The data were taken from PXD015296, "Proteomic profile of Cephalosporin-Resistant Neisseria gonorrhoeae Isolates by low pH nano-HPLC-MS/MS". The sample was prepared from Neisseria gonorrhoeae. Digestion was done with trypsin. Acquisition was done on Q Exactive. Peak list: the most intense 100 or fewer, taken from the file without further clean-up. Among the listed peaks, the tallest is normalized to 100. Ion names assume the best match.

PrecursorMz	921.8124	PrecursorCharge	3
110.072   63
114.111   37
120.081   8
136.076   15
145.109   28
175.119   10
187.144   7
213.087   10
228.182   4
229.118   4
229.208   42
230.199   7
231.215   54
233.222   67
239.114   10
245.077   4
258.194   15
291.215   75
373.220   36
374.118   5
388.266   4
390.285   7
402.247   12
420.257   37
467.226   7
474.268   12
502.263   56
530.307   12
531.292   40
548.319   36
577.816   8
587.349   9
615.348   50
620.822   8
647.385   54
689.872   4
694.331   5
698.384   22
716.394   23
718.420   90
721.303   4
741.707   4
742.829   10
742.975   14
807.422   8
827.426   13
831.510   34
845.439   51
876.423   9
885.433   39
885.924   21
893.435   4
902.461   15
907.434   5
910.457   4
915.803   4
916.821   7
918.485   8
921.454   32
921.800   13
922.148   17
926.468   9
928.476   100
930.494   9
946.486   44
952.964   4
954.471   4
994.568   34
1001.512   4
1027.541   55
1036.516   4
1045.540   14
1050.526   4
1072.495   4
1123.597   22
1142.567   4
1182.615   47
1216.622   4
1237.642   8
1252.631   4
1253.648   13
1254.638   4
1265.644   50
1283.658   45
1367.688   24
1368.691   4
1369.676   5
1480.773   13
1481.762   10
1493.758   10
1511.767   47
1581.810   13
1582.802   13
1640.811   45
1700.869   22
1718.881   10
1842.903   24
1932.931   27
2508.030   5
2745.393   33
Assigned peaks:
b(7)-H2O	928.476
y(5)	718.420
y(1)	291.215
Imm-H	110.072
b(3)	502.263
b(8)-H2O	1027.541
y(4)	647.385
b(6)	845.439
b(10)-H2O	1265.644
b(4)	615.348
b(12)	1511.767
b(9)	1182.615
b(13)	1640.811
b(10)	1283.658
b(7)	946.486
y(3)-NH3	531.292
b(14)(2+)	885.433
y(2)	420.257
reporter ion	114.111
y(3)	548.319
b(2)	373.220
y(7)	994.568
y(6)	831.510
tag ion	145.109
b(15)	1932.931
y(10)	1367.688
b(5)	716.394
y(13)-H2O	1700.869
b(5)-H2O	698.384
y(8)	1123.597
b(1)	258.194
Imm-Y	136.076
b(8)	1045.540
y(12) 13C	1582.802
y(12)	1581.810
y(11)	1480.773
b(6)-H2O	827.426
y(3)-H2O	530.307
y(2)-H2O	402.247
a(3)	474.268
b(12)-H2O	1493.758
internal HT	239.114
y(13)	1718.881
a(4)	587.349
b(14)-H2O(2+)	876.423
a(7)	918.485
internal ETVH	467.226
a(1)	230.199
internal DEE	374.118
y(10) 13C	1368.691
parent-H2O(3+)	915.803
b(11)-H2O(2+)	689.872
internal DE	245.077
internal LD	229.118
Peptide: (itraq4)-LDELTETVHTLDEEYIAVQEK(itraq4)
Confidence: 99%
Calculated mass: 2762.4106 Da; Intensity explained: 74%; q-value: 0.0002; Protein match: Chromosome partition protein Smc (smc, A0A7H9WPD7); Location: 852-872; Species: Neisseria gonorrhoeae